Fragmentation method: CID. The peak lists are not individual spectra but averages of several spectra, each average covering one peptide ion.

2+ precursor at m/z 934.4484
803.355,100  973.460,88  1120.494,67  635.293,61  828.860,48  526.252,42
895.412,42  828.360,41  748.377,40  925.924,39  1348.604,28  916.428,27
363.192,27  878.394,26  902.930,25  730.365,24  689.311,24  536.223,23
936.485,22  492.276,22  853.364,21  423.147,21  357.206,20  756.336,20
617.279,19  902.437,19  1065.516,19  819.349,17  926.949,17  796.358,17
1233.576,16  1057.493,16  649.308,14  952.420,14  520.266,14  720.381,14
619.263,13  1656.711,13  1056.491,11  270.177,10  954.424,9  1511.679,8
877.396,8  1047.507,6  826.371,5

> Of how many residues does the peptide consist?
Length: 16 residues.

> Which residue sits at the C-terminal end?
R, arginine.

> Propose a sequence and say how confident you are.
LVGSYDIM[+15.9949]GINYYTSR (0.99)

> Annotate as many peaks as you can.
{"363.192": "y3", "526.252": "y4", "689.311": "y5", "803.355": "y6", "916.428": "y7", "973.460": "y8", "1120.494": "y9", "1233.576": "y10", "617.279": "y10++", "1348.604": "y11", "1511.679": "y12", "756.336": "y12++", "828.360": "y14++", "270.177": "b3", "357.206": "b4", "520.266": "b5", "635.293": "b6", "748.377": "b7", "895.412": "b8", "952.420": "b9", "1065.516": "b10", "1056.491": "y9-CH4SO", "796.358": "y14-CH4SO++", "819.349": "y14-H2O++", "730.365": "b7-H2O", "877.396": "b8-H2O", "1047.507": "b10-H2O", "492.276": "a5", "720.381": "a7", "902.437": "p-CH4SO++", "925.924": "p-NH3++", "423.147": "int. GSYD", "828.860": "y14++ M+1", "902.930": "p-CH4SO++ M+1"}